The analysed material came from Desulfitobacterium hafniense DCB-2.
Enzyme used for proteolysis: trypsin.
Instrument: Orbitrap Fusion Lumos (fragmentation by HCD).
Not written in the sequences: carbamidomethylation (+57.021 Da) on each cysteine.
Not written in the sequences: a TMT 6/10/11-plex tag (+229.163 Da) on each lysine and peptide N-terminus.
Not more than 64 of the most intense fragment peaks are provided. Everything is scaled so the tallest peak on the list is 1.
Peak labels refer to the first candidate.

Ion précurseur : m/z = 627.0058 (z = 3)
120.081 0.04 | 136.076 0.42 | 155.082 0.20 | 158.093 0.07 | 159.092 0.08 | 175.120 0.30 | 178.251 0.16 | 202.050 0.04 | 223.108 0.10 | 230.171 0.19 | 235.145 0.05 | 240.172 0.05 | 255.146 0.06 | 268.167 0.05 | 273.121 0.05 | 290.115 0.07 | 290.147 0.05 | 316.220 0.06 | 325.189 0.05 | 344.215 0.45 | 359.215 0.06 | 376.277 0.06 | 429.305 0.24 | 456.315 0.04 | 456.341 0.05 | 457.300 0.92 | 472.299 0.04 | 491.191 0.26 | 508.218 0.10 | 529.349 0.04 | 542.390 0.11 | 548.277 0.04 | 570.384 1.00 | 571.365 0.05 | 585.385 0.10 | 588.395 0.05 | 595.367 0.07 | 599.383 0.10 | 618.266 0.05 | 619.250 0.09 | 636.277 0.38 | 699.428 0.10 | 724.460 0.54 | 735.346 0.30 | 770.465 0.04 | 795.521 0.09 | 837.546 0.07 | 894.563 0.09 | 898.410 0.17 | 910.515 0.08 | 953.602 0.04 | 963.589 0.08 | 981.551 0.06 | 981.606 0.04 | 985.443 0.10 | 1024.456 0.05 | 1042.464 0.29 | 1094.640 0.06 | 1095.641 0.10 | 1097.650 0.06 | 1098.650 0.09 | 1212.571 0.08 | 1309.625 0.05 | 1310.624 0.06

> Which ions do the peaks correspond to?
m/z 175.120: y1 +R
m/z 290.147: y2 +D
m/z 508.218: y3 +W[Dioxidation]
m/z 636.277: y4 +Q
m/z 735.346: y5 +V
m/z 898.410: y6 +Y
m/z 985.443: y7 +S
m/z 1042.464: y8 +G
m/z 1212.571: y10 +GL
m/z 1309.625: y11 +P
m/z 344.215: b1 +N
m/z 457.300: b2 +L
m/z 570.384: b3 +L
m/z 724.460: b5 +PG
m/z 837.546: b6 +L
m/z 894.563: b7 +G
m/z 981.606: b8 +S
m/z 158.093: y1-NH3
m/z 273.121: y2-NH3
m/z 491.191: y3-NH3
m/z 618.266: y4-H2O
m/z 619.250: y4-NH3
m/z 1024.456: y8-H2O
m/z 963.589: b8-H2O
m/z 316.220: a1
m/z 429.305: a2
m/z 542.390: a3
m/z 953.602: a8
m/z 155.082: int. PG
m/z 268.167: int. LPG
m/z 325.189: int. PGLG
m/z 136.076: Y immonium
m/z 159.092: W immonium
m/z 230.171: intact tag
m/z 1310.624: y11 iso1

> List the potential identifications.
{"NLLPGLGSYVQW[Dioxidation]DR": "probable"}

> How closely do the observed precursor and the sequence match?
Since the calculated m/z is 627.0019, the error works out to +6.2 ppm.

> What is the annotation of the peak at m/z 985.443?
Ion: y7. m/z: 985.443. Corresponds to the last 7 residues (SYVQWDR), charge 1+.

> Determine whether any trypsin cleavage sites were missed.
There are none.

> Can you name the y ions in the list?
y1, y2, y3, y4, y5, y6, y7, y8, y10 and y11.